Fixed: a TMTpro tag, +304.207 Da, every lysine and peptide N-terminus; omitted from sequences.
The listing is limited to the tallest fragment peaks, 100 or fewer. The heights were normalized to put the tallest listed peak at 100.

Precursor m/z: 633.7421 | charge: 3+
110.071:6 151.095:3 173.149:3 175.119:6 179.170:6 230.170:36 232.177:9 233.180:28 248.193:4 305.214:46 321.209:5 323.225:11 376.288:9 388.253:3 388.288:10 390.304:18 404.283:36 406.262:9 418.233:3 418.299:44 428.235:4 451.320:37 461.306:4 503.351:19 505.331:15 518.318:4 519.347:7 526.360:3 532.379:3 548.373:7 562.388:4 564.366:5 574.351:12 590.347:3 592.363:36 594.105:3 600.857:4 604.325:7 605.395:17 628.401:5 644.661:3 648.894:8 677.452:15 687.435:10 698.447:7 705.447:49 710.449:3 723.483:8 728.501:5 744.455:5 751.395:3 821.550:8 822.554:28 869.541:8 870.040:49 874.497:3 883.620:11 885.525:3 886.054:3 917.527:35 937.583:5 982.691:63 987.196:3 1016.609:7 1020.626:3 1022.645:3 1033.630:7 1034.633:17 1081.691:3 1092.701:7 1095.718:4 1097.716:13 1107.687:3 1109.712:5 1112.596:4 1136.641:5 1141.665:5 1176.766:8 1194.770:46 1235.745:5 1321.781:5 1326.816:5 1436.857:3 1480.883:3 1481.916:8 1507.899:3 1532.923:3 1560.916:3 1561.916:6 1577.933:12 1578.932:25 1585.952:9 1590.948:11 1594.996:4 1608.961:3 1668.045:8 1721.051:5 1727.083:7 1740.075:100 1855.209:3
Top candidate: ISSLPN(+0.98)VKK (0.99)
Monoisotopic mass: 1898.2022 Da
Precursor neutral mass: 1898.204 Da
Peaks accounted for: 305.214 -> whole tag | 390.304 -> a1 | 418.299 -> b1 | 451.320 -> y1 | 505.331 -> b2 | 564.366 -> a3 | 574.351 -> b3-H2O | 592.363 -> b3 | 677.452 -> a4 | 687.435 -> b4-H2O | 705.447 -> b4 | 744.455 -> int(PN(+0.98)VK) | 883.620 -> y2 | 917.527 -> b6 | 982.691 -> y3 | 1097.716 -> y4 | 1194.770 -> y5 | 1481.916 -> y8

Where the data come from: This sample is of Mus musculus origin. Recorded for this sample: strain: C57BL/6J; genotype: wild type; mixed in run: ages 6, 15, 24 and 30 months. Protein cleavage by trypsin. Data were collected on Orbitrap Fusion Lumos.